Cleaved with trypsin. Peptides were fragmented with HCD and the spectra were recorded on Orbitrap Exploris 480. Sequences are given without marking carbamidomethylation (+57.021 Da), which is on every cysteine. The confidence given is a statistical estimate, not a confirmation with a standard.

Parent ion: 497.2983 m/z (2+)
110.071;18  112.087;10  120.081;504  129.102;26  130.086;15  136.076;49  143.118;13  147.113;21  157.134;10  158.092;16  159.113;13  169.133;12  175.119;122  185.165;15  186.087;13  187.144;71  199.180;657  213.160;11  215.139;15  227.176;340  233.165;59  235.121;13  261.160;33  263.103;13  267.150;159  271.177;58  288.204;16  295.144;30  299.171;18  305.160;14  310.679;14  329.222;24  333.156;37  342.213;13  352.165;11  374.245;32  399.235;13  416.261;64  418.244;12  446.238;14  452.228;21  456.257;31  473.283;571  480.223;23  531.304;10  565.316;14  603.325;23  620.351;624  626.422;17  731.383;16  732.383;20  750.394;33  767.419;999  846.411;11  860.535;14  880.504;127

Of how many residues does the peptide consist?
Peptide length = 9 residues.

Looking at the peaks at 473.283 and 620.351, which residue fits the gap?
Peak-to-peak difference 147.068; matches phenylalanine (F), residue mass 147.068.

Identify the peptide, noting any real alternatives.
#1 LLFFGGAIR - 99%

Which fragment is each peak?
[(767.419, "y7"), (199.180, "a2"), (620.351, "y6"), (473.283, "y5"), (120.081, "imm F"), (227.176, "b2"), (267.150, "int FF-CO"), (880.504, "y8"), (175.119, "y1"), (416.261, "y4"), (233.165, "int LF-CO"), (271.177, "y2-NH3"), (333.156, "int FGGA"), (750.394, "y7-NH3"), (261.160, "int LF"), (374.245, "b3"), (456.257, "y5-NH3"), (295.144, "int FF"), (603.325, "y6-NH3"), (299.171, "int GGAI"), (288.204, "y2"), (158.092, "y1-NH3"), (310.679, "y6++"), (342.213, "y3-NH3"), (399.235, "y4-NH3"), (186.087, "int GGA"), (352.165, "int FFG"), (112.087, "imm R-NH3")]

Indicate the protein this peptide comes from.
Peptide chain release factor 3 (prfC, A0A857DGZ1), residues 33 to 41.